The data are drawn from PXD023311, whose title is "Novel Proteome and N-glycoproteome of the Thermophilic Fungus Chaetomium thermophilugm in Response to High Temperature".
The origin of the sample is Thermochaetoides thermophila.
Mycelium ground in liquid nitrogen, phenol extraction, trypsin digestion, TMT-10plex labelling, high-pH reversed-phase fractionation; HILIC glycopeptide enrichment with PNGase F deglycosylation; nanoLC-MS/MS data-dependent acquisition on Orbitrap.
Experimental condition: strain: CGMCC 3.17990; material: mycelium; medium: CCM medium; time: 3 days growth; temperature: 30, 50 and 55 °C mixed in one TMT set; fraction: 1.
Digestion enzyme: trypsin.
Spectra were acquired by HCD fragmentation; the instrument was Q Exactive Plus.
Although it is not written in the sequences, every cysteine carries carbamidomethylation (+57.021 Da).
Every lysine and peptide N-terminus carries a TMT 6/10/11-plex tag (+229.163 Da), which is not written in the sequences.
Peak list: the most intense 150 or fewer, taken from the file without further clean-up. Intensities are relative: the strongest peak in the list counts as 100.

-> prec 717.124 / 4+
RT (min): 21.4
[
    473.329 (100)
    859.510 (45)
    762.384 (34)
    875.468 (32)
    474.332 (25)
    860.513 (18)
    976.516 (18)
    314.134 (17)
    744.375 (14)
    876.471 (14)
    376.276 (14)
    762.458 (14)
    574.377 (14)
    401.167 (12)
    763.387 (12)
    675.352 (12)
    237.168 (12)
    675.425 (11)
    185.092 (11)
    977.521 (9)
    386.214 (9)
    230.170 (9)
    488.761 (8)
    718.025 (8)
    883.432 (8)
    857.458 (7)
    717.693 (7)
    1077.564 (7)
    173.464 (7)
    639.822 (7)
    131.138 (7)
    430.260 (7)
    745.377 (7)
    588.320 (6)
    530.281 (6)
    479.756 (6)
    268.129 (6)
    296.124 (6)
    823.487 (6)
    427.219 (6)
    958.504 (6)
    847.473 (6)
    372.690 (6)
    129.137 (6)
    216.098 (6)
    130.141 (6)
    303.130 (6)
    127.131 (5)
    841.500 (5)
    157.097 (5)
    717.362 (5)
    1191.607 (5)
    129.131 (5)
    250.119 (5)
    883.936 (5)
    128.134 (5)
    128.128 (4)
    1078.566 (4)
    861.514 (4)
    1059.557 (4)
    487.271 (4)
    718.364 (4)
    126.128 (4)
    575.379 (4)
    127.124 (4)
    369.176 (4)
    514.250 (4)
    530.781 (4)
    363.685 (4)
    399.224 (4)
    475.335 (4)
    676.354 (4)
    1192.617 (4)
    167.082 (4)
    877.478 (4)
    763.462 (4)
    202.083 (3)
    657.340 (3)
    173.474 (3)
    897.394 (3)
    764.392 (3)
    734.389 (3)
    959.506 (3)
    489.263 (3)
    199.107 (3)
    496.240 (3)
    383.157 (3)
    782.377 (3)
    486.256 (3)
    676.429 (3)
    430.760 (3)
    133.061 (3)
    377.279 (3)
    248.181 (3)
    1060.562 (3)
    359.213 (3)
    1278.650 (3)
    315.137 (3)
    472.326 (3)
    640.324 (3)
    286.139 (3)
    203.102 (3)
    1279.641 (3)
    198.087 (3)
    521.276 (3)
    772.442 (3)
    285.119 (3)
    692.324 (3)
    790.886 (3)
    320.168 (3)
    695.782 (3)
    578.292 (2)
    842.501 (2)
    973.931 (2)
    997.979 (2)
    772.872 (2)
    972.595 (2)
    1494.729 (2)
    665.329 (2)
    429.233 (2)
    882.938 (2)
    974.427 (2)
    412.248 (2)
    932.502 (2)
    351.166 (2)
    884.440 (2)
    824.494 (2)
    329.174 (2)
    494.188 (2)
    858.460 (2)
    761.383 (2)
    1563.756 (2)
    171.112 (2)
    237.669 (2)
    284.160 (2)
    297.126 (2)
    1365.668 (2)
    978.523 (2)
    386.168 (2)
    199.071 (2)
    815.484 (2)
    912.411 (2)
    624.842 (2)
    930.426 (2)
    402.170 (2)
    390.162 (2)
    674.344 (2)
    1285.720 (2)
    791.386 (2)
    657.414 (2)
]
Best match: EQTSSITTNSSQSPTDLPSTTPK, probability 0.99
Bond coverage: 19 of 22 | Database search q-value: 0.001 | Organism: Chaetomium thermophilum | Measured neutral mass: 2864.467 Da
Assignments: 376.276 y1; 473.329 y2; 237.168 y2++; 574.377 y3; 675.425 y4; 762.458 y5; 859.510 y6; 430.260 y6++; 972.595 y7; 1285.720 y10; 359.213 b1; 487.271 b2; 588.320 b3; 675.352 b4; 762.384 b5; 875.468 b6; 976.516 b7; 1077.564 b8; 1191.607 b9; 1278.650 b10; 1365.668 b11; 657.414 y4-H2O; 841.500 y6-H2O; 657.340 b4-H2O; 744.375 b5-H2O; 857.458 b6-H2O; 958.504 b7-H2O; 1059.557 b8-H2O; 734.389 a5; 847.473 a6; 157.097 internal-SP-CO; 167.082 internal-SP-H2O; 171.112 internal-PT-CO; 185.092 internal-SP; 198.087 internal-TN-H2O; 199.107 internal-PT; 202.083 internal-NS; 203.102 internal-TT; 216.098 internal-TN; 268.129 internal-SPT-H2O; 285.119 internal-TNS-H2O; 286.139 internal-SPT; 296.124 internal-PTD-H2O; 303.130 internal-TNS; 314.134 internal-PTD; 390.162 internal-TNSS; 399.224 internal-LPST; 401.167 internal-SPTD; 427.219 internal-PTDL; 230.170 whole tag; 126.128 reporter ion; 127.124 reporter ion; 127.131 reporter ion; 128.128 reporter ion; 128.134 reporter ion; 129.131 reporter ion; 129.137 reporter ion; 130.141 reporter ion; 131.138 reporter ion; 237.669 y2++ M+1; 297.126 internal-PTD-H2O M+1; 315.137 internal-PTD M+1; 377.279 y1 M+1; 402.170 internal-SPTD M+1; 430.760 y6++ M+1; 474.332 y2 M+1; 475.335 y2 M+2; 575.379 y3 M+1; 676.354 b4 M+1; 676.429 y4 M+1; 745.377 b5-H2O M+1; 763.387 b5 M+1; 763.462 y5 M+1; 764.392 b5 M+2; 842.501 y6-H2O M+1; 858.460 b6-H2O M+1; 860.513 y6 M+1; 861.514 y6 M+2; 876.471 b6 M+1; 877.478 b6 M+2; 959.506 b7-H2O M+1; 977.521 b7 M+1; 978.523 b7 M+2; 1060.562 b8-H2O M+1; 1078.566 b8 M+1; 1192.617 b9 M+1